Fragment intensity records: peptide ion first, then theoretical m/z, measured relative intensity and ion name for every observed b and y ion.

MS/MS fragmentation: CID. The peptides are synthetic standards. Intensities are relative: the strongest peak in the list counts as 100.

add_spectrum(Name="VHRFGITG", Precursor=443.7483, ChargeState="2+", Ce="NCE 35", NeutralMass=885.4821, x=[177.087, 237.135, 290.171, 299.166, 347.193, 355.708, 393.236, 394.214, 406.232, 494.261, 540.304, 597.326, 650.362, 710.410, 787.421], height=[18, 27, 2, 3, 1, 40, 18, 100, 66, 7, 5, 6, 55, 40, 4], label=["y_2", "b_2", "y_3", "b_5(2+)", "y_4", "b_6(2+)", "b_3", "y_7(2+)", "b_7(2+)", "y_5", "b_4", "b_5", "y_6", "b_6", "y_7"])

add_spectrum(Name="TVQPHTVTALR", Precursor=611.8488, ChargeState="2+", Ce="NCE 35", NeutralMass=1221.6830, x=[201.123, 329.182, 359.240, 399.235, 447.761, 460.288, 511.791, 559.356, 561.325, 563.294, 660.404, 664.341, 763.410, 797.463, 894.516, 1022.574, 1048.579], height=[4, 9, 1, 16, 24, 6, 17, 6, 2, 3, 11, 2, 2, 8, 100, 8, 2], label=["b_2", "b_3", "y_3", "y_7(2+)", "y_8(2+)", "y_4", "y_9(2+)", "y_5", "y_10(2+)", "b_5", "y_6", "b_6", "b_7", "y_7", "y_8", "y_9", "b_10"])

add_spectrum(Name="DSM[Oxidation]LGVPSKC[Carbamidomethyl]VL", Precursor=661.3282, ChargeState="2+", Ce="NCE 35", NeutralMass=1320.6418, x=[231.170, 350.102, 391.201, 463.186, 519.296, 520.207, 546.247, 595.781, 603.815, 606.328, 619.276, 703.381, 802.449, 803.360, 859.471, 931.455, 972.555, 1091.486, 1190.554], height=[1, 3, 2, 2, 2, 4, 8, 100, 1, 1, 42, 70, 3, 2, 7, 2, 2, 6, 2], label=["y_2", "b_3", "y_3", "b_4", "y_4", "b_5", "b_10(2+)", "b_11(2+)", "y_11(2+)", "y_5", "b_6", "y_6", "y_7", "b_8", "y_8", "b_9", "y_9", "b_10", "b_11"])

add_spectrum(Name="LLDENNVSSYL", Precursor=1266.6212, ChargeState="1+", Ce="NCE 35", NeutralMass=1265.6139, x=[471.245, 568.298, 585.288, 682.341, 699.331, 796.384, 798.399, 885.431, 925.426, 972.463, 1040.453, 1135.527], height=[3, 3, 3, 19, 7, 5, 46, 15, 4, 23, 5, 100], label=["b_4", "y_5", "b_5", "y_6", "b_6", "y_7", "b_7", "b_8", "y_8", "b_9", "y_9", "b_10"])